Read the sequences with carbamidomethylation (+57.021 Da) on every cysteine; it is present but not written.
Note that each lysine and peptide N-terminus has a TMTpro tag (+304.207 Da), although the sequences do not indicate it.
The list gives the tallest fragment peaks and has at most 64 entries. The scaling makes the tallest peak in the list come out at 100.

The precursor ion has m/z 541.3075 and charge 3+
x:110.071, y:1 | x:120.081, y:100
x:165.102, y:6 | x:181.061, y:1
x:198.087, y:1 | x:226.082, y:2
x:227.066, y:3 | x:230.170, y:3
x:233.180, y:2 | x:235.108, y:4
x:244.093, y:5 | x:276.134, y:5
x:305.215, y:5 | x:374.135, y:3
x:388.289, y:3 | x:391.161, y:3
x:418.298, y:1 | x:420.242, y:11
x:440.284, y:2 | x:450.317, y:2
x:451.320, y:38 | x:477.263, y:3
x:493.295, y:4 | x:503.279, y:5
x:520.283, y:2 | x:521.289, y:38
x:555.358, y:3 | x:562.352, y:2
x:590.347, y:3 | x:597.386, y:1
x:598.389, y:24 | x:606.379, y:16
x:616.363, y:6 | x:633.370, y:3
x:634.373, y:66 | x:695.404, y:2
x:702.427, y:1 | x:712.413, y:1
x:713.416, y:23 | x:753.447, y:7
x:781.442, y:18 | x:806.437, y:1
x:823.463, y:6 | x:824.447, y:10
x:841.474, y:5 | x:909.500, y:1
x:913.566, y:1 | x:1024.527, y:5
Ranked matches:
1) DTLFQDFK | 0.99
Modifications: only the fixed ones; Elemental formula: C63[13C]14H118N12[15N]4O21; Intensity explained: 88%; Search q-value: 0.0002
Annotation: imm. F at 120.081, internal QD at 244.093, internal FQ at 276.134, intact tag at 305.215, internal FQD at 391.161, b1 at 420.242, y1 at 451.320, a2 at 493.295, b2-H2O at 503.279, b2 at 521.289, y2 at 598.389, a3 at 606.379, b3-H2O at 616.363, b3 at 634.373, y3-H2O at 695.404, y3 at 713.416, a4 at 753.447, b4 at 781.442, y4-H2O at 823.463, y4-NH3 at 824.447, y4 at 841.474, b5 at 909.500, b6 at 1024.527

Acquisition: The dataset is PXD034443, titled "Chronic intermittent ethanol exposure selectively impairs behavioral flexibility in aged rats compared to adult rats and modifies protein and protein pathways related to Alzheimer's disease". Species of origin: Rattus norvegicus. Recorded for this sample: material: hippocampus; time: young adult (8 weeks old at start); tmt mix: ethanol gavage and water gavage rats; fraction: 5. Peptides were generated by digestion with trypsin. Mass spectrometer used: Q Exactive HF.